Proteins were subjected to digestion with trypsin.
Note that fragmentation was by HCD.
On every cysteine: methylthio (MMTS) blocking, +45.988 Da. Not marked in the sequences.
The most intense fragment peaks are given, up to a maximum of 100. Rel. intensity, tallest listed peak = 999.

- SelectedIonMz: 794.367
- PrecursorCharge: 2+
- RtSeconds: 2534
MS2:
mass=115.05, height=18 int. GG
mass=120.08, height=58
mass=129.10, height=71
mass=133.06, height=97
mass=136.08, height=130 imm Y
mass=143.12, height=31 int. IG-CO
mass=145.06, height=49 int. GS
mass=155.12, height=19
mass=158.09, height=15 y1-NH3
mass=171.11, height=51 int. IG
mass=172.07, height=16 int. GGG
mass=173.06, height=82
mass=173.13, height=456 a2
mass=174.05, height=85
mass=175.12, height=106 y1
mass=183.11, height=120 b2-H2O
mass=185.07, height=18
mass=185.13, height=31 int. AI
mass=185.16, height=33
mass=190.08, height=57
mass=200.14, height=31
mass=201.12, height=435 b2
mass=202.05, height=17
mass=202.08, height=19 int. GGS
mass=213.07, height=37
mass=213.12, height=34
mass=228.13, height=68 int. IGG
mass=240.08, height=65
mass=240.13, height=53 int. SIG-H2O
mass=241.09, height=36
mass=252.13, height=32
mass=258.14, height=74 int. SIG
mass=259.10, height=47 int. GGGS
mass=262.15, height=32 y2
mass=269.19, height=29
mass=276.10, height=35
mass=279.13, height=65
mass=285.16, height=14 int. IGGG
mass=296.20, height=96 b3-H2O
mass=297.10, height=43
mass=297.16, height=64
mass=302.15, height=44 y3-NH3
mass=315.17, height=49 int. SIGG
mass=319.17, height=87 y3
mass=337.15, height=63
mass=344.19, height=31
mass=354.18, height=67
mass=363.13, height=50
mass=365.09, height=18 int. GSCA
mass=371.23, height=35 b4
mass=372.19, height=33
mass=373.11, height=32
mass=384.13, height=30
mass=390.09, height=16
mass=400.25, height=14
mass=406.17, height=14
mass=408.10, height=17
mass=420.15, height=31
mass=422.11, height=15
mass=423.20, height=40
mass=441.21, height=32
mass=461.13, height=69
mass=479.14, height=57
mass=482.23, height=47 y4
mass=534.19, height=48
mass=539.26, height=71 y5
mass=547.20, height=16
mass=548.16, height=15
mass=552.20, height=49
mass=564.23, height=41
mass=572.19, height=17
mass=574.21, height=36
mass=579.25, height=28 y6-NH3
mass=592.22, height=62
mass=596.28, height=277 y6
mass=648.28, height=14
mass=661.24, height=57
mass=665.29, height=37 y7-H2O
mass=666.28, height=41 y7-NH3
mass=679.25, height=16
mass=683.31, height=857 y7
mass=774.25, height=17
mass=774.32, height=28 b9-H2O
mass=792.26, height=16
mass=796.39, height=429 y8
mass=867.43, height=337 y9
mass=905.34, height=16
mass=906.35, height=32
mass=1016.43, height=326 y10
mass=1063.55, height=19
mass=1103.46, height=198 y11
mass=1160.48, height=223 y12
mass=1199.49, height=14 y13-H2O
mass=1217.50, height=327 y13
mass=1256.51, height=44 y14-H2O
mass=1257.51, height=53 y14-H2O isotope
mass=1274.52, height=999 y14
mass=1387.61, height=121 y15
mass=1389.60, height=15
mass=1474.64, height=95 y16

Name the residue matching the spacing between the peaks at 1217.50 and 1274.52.
Observed difference: 57.02. Matching residue: glycine (G). Residue mass: 57.02.

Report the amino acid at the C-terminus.
Arginine, i.e. R.

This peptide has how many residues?
17 residues long.

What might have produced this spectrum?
{"ISIGGGSCAISGGYGSR": "very high"}

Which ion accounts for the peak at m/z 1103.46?
The peak at m/z 1103.46 is y11: the last 11 residues (SCAISGGYGSR), charge 1+.

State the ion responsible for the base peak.
m/z 1274.52, ion y14, the last 14 residues (GGGSCAISGGYGSR), charge 1+.

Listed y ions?
y1, y2, y3, y4, y5, y6, y7, y8, y9, y10, y11, y12, y13, y14, y15 and y16.